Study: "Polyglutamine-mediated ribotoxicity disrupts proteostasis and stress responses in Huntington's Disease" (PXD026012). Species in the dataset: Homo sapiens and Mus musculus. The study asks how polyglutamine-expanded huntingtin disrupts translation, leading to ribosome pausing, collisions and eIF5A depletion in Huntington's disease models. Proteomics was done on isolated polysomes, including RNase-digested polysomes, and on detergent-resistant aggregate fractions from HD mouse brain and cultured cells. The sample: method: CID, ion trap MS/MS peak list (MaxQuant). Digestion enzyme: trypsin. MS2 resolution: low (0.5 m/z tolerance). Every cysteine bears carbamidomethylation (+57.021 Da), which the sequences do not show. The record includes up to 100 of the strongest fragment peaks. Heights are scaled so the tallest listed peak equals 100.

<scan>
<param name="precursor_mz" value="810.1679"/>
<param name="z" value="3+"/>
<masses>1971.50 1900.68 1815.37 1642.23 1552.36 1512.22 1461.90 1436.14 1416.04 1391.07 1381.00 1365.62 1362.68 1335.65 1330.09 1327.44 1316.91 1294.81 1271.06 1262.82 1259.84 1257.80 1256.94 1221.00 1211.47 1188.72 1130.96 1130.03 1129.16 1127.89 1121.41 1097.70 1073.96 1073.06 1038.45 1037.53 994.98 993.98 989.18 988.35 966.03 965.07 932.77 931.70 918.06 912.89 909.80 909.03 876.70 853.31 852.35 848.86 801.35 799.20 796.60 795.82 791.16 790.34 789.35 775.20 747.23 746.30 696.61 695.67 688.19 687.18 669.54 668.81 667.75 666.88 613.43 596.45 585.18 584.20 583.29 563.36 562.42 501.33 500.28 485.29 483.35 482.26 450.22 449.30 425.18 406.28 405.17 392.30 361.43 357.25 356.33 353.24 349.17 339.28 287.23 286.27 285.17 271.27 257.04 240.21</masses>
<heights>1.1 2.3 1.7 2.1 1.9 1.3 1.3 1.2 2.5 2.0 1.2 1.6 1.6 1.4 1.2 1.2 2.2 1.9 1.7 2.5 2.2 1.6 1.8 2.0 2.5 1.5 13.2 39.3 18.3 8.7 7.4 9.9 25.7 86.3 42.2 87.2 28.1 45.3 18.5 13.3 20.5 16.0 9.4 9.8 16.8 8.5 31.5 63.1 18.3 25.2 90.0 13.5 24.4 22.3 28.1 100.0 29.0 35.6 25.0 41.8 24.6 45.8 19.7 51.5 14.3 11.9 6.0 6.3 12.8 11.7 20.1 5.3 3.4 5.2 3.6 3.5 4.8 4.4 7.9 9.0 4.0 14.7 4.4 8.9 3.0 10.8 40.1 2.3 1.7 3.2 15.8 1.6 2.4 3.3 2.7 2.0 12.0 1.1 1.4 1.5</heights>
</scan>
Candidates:
1. [Carbamyl]-QLASGLLLVTGPLVLNRVPLRR	strong, 90%
PTMs: carbamylation on the N-terminus; Matched intensity: 47%; Bond coverage: 12 of 21; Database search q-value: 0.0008; Protein: Large ribosomal subunit protein eL6 (RPL6, Q02878); Location: 167-188; Neutral mass: 2427.482 Da; Stretches of unproven order: P12-R21
Annotation:
666.88,y11++
695.67,y12++
746.30,y13++
795.82,y14++
852.35,y15++
909.03,y16++
965.07,y17++
993.98,y18++
1037.53,y19++
1073.06,y20++
1129.16,y21++
285.17,b2
356.33,b3
500.28,b5
613.43,b6
1127.89,b21++
339.28,b3-NH3
425.18,b4-H2O
482.26,b5-H2O
596.45,b6-NH3
357.25,b3 isotope
483.35,b5-H2O isotope